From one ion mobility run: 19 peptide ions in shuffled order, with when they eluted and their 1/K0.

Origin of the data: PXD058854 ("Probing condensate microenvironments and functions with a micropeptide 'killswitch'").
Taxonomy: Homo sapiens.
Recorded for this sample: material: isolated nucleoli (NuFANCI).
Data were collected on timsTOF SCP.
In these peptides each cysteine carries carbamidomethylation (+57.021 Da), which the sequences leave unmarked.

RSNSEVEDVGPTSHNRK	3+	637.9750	11.2	0.878
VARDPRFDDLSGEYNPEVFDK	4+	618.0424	36.6	0.847
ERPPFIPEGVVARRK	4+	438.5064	26.8	0.788
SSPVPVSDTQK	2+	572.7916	15.7	0.878
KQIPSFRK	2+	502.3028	13.1	0.805
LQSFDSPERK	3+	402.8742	15.4	0.673
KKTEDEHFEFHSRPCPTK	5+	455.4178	14.1	0.754
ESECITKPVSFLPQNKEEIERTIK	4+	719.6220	36.2	0.919
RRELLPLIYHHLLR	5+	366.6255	37.1	0.704
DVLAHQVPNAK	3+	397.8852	18.1	0.768
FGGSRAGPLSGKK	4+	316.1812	12.8	0.693
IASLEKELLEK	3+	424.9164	32.9	0.729
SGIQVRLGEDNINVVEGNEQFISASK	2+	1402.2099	43.2	1.419
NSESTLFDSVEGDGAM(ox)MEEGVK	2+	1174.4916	45.1	1.237
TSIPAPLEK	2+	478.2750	26.3	0.815
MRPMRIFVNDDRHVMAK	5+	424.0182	25.3	0.765
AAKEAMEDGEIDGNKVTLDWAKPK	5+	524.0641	32.7	0.830
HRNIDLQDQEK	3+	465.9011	12.4	0.744
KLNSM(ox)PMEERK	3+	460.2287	11.3	0.718